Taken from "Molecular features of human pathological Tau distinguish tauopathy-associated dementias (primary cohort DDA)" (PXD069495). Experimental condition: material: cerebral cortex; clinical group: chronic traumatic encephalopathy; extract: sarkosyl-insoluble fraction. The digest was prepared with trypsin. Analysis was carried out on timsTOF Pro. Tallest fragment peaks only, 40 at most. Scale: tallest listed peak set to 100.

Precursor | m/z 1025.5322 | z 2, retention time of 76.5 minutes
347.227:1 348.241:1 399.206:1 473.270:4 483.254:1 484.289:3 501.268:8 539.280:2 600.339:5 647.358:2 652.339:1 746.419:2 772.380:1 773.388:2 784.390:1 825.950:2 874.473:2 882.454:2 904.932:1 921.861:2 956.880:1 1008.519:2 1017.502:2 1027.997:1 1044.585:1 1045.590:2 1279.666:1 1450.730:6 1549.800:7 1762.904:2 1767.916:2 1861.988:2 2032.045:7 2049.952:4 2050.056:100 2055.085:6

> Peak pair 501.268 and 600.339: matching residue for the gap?
Observed difference: 99.071. Matching residue: valine (V). Residue mass: 99.068.

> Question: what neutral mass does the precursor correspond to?
In daltons, 2049.050, from (m/z − 1.00728) × 2.

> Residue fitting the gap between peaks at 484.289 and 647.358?
The gap amounts to 163.069; the matching residue is tyrosine (Y) at residue mass 163.063.

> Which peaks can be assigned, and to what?
347.227 is y3 +LSK; 484.289 is y4 +H; 647.358 is y5 +Y; 746.419 is y6 +V; 1044.585 is y10; 1450.730 is y14; 1549.800 is y15 +V; 1762.904 is y17 +NV; 1861.988 is y18 +V; 501.268 is b5; 600.339 is b6 +V; 772.380 is b8 +GD; 483.254 is b5-18; 473.270 is a5; 2050.056 is p

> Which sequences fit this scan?
  TSVNVVGDSFGAGIVYHLSK | 99%